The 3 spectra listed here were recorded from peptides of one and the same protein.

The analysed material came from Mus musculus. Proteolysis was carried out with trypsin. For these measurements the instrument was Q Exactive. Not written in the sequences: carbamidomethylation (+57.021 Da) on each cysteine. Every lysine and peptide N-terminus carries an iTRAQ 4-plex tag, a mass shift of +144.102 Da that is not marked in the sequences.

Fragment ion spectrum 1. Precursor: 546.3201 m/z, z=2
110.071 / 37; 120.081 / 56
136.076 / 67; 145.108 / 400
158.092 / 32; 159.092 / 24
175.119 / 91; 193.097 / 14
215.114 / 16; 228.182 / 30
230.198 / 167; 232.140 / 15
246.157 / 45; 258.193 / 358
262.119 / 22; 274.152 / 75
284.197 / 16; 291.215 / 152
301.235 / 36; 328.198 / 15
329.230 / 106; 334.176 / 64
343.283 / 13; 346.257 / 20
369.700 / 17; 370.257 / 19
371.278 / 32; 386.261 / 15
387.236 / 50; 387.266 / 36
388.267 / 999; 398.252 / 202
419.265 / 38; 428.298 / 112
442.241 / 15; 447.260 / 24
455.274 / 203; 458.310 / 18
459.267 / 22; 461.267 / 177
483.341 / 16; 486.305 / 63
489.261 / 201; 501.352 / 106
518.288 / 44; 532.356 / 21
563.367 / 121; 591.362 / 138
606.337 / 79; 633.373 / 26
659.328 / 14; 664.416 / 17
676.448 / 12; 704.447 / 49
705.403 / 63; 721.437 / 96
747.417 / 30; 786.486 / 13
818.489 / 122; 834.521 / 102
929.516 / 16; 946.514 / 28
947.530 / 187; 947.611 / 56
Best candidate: ELVFNLGR
ID confidence: 0.99
Fragment annotation: 120.081 immonium F, 145.108 tag ion, 158.092 y1-NH3, 175.119 y1, 215.114 y2-NH3, 232.140 y2, 246.157 a1, 274.152 b1, 328.198 y3-NH3, 387.236 b2, 442.241 y4-NH3, 458.310 a3, 459.267 y4, 486.305 b3, 606.337 y5, 633.373 b4, 705.403 y6, 747.417 b5, 818.489 y7

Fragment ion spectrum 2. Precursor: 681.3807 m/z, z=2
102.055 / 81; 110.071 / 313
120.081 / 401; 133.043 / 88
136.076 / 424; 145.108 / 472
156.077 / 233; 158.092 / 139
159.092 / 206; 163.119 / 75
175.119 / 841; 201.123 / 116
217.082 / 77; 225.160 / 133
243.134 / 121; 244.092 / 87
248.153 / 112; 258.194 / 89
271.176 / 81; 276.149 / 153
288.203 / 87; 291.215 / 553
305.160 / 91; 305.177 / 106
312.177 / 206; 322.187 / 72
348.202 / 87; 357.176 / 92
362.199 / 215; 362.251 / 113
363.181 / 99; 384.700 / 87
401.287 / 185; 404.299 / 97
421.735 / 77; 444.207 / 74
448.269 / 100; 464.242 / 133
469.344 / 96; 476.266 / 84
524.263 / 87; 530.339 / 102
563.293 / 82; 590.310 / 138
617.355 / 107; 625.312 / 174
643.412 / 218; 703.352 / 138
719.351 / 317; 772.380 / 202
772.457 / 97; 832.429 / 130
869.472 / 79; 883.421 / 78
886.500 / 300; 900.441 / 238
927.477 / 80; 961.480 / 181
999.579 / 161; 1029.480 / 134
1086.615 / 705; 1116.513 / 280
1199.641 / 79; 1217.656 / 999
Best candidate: MSLNELEILR
ID confidence: 0.99
Fragment annotation: 102.055 immonium E, 145.108 tag ion, 158.092 y1-NH3, 175.119 y1, 248.153 a1, 271.176 y2-NH3, 276.149 b1, 288.203 y2, 357.176 int(LNE), 363.181 b2, 401.287 y3, 444.207 int(SLNE), 448.269 a3, 476.266 b3, 590.310 b4, 643.412 y5, 719.351 b5, 772.457 y6, 832.429 b6, 869.472 y7-NH3, 886.500 y7, 961.480 b7, 999.579 y8, 1086.615 y9

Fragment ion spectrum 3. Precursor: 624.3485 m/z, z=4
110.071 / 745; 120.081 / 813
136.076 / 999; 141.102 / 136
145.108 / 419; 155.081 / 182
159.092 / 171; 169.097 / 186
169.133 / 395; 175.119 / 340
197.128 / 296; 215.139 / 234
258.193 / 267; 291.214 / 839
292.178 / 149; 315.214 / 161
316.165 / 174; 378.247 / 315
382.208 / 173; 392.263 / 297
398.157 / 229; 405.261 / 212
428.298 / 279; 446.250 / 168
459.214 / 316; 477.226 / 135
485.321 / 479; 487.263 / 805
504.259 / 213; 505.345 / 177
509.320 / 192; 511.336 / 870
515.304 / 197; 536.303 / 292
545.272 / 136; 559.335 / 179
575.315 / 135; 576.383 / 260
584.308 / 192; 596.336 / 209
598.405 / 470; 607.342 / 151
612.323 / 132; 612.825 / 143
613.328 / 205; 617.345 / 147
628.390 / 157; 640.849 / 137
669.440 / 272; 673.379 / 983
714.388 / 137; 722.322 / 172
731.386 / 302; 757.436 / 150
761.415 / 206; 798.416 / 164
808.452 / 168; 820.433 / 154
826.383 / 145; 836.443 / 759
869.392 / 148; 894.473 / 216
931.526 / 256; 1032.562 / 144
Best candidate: LINLAETPAFLCLHELHSK
ID confidence: 0.99
Fragment annotation: 110.071 immonium H, 120.081 immonium F, 145.108 tag ion, 258.193 b1, 291.214 y1, 316.165 int(PAF), 378.247 y2, 485.321 b3, 515.304 y3, 584.308 y8++, 598.405 b4, 628.390 y4, 640.849 y9++, 669.440 b5, 714.388 y10++, 757.436 y5

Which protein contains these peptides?
Coiled-coil domain-containing protein 146 (Ccdc146, E9Q9F7).

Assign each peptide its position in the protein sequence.
LINLAETPAFLCLHELHSK (60-78), ELVFNLGR (475-482), MSLNELEILR (570-579).

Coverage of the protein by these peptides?
They account for 37 of the protein's 977 residues (4%).